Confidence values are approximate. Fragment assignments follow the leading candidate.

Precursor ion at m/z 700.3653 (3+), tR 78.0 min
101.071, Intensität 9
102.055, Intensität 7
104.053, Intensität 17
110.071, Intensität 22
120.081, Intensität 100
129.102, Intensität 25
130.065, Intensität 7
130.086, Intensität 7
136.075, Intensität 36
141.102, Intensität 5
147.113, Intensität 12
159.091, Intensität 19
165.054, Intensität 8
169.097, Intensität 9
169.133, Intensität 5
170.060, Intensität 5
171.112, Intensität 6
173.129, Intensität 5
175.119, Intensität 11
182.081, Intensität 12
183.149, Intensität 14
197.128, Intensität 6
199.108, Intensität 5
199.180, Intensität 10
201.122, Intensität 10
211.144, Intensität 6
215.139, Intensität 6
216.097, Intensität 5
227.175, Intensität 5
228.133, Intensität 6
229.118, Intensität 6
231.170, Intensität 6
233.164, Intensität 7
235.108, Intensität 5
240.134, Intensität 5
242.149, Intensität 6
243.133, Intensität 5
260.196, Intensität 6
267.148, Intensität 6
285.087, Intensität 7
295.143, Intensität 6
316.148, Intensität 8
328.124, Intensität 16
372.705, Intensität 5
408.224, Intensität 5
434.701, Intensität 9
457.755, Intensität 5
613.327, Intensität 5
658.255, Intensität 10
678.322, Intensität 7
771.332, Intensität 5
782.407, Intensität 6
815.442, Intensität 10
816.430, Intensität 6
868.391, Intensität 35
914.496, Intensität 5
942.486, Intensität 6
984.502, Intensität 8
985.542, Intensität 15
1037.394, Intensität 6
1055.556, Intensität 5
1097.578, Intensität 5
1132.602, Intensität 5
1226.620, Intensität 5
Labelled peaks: 328.124 y(3) +HGD | 658.255 y(6) +SGW | 771.332 y(7) +I | 868.391 y(8) +P | 434.701 y(8)++ | 372.705 b(7)++ | 815.442 b(8) +A | 408.224 b(8)++ | 914.496 b(9) +V | 457.755 b(9)++ | 985.542 b(10) +A | 1132.602 b(11) +F | 141.102 b(3)-H2O++ | 169.097 internal PA | 169.133 internal VP-CO | 171.112 internal IG | 173.129 internal IS-CO | 183.149 internal PI-CO | 197.128 internal VP | 201.122 internal IS | 211.144 internal PI | 240.134 internal PAA | 242.149 internal AAV | 110.071 H immonium | 120.081 F immonium | 136.075 Y immonium | 159.091 W immonium
Proposed sequence: KIGYNPAAVAFVPISGWHGD, probability 0.90
Mods: none
Chemical formula: C99H143N25O26
Monoisotopic mass: 2098.0636 Da
Share of listed intensity explained: 58%
Bond coverage: 9 of 19
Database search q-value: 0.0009
Measured neutral mass: 2098.074 Da
Termini: one end was not made by the enzyme
Order not fixed by the main ion series: K1-A7, S15-W17, H18-D20

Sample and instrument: Derived from Drosophila melanogaster. Enzyme: trypsin. The instrument was Q Exactive, and the fragmentation method was HCD.